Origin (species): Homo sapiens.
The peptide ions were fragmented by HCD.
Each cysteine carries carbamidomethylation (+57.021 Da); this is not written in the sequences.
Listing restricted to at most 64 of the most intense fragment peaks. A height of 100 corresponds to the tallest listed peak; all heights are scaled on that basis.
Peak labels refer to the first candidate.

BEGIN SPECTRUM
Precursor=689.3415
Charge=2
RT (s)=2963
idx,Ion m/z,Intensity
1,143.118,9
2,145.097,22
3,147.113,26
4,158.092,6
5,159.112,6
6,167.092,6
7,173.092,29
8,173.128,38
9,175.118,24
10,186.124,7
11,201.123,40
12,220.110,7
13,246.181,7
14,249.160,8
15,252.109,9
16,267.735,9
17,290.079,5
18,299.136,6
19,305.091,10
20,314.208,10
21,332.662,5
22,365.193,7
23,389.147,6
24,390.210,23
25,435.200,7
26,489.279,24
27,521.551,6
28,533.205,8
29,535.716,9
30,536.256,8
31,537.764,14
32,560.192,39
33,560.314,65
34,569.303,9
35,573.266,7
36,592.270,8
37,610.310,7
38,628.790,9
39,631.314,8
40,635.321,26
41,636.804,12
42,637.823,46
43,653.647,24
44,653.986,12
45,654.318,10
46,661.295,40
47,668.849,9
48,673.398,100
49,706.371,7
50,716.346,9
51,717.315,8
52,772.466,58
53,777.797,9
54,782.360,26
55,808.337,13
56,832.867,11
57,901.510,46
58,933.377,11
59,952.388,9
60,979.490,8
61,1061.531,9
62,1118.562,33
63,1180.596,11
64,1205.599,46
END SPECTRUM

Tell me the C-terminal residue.
It is arginine (R).

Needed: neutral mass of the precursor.
Using (m/z − 1.00728) × 2, the mass is 1376.668 Da.

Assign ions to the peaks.
175.118 y(1), 390.210 y(3), 489.279 y(4), 560.314 y(5), 673.398 y(6), 772.466 y(7), 901.510 y(8), 1061.531 y(9), 1118.562 y(10), 1205.599 y(11), 173.092 b(2), 158.092 y(1)-NH3, 299.136 b(4)-H2O, 145.097 a(2), 290.079 internal-CE, 305.091 internal-SGC, 389.147 internal-CEV

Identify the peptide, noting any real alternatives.
* TASGCEVIAVNTR	99%